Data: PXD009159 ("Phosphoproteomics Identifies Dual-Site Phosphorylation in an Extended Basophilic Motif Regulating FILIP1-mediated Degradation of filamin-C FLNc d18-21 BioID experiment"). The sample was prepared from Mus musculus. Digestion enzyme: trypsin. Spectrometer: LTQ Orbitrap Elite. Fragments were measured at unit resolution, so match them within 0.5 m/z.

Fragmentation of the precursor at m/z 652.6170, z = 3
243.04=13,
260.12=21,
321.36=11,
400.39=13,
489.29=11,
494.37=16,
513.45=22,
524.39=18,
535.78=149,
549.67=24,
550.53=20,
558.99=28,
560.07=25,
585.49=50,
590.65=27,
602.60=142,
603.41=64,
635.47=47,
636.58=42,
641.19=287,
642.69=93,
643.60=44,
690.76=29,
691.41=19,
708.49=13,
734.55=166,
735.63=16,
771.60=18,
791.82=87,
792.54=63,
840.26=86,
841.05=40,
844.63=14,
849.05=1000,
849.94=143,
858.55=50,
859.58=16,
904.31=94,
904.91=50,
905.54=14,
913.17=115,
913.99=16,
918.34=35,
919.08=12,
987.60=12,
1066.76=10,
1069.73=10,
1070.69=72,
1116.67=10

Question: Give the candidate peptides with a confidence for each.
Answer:
1. MQNDSAENETAEGEEK(+8)R(+10) [0.99]

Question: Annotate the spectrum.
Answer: [(260.12, "b2"), (590.65, "y10^2"), (690.76, "y12^2"), (734.55, "y13^2"), (791.82, "y14^2"), (840.26, "y15-18^2 or y15-17^2"), (849.05, "y15^2"), (904.31, "y16-18^2 or y16-17^2"), (913.17, "y16^2")]

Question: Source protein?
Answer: Caldesmon 1 (Cald1, E9QA15), residues 137 to 153.

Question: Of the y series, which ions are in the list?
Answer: y10, y12, y13, y14, y15 and y16.

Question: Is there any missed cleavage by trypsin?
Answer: No site was missed.